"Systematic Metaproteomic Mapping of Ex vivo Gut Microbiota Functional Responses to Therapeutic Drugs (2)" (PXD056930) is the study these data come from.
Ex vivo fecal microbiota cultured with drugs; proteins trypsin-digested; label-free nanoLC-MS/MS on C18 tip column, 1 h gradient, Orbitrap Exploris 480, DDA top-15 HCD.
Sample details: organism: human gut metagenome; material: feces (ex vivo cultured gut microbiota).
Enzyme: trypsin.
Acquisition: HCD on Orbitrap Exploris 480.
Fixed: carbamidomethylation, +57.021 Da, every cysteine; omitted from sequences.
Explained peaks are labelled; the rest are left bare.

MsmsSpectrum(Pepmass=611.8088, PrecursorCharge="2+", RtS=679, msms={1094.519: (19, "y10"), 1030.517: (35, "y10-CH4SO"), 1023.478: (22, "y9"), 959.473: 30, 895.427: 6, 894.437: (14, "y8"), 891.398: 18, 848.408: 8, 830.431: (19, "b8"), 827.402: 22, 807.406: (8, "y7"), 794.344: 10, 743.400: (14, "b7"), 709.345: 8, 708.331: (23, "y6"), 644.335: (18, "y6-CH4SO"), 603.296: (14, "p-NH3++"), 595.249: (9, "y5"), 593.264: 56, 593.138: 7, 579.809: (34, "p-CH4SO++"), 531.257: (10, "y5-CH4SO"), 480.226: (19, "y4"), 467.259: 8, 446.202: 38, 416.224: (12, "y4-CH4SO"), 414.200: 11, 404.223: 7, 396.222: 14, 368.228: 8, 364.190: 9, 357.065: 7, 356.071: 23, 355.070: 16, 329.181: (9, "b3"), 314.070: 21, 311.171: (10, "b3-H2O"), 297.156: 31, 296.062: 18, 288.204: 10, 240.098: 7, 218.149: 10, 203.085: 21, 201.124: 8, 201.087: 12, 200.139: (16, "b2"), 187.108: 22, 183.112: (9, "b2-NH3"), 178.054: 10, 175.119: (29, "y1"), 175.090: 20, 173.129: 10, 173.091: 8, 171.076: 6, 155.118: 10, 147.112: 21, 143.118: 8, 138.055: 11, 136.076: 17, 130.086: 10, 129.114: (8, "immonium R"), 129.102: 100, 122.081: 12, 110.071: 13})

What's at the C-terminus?
R, arginine.

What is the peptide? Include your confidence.
KAESVIDSM(+15.99)AR 0.99

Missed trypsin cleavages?
Total missed: 1 (after K1).